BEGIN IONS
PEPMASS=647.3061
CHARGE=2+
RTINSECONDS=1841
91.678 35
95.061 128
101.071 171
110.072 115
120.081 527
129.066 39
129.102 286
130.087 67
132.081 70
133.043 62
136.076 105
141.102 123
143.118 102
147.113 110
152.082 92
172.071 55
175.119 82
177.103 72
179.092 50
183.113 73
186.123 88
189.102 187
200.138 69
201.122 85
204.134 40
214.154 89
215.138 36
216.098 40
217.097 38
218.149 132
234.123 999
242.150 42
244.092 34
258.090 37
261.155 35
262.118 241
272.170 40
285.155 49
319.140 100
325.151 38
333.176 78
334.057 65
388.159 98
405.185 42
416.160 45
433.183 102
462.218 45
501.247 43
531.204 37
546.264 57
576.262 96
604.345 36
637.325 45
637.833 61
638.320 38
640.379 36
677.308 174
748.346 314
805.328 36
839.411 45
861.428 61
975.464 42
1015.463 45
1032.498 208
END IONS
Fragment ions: 147.113: y(1) +K, 218.149: y(2) +A, 333.176: y(3) +D, 462.218: y(4) +E, 576.262: y(5) +N, 677.308: y(6) +T, 748.346: y(7) +A, 861.428: y(8) +I, 975.464: y(9) +N, 1032.498: y(10) +G, 262.118: b(2) +[+57.0215]-GF, 319.140: b(3) +G, 433.183: b(4) +N, 546.264: b(5) +I, 129.102: y(1)-H2O, 130.087: y(1)-NH3, 200.138: y(2)-H2O, 201.122: y(2)-NH3, 1015.463: y(10)-NH3, 416.160: b(4)-NH3, 234.123: a(2), 405.185: a(4), 172.071: GN internal, 216.098: TN internal, 244.092: NE internal, 285.155: GNI internal, 120.081: immonium F
Candidate sequences:
1. [+57.0215]-GFGNIATNEDAK (prob. 65%)
2. other (prob. 35%)
Measured neutral mass: 1292.598 Da

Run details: Sample conditions: material: lung. Cleaved with trypsin. The experiment used HCD for fragmentation.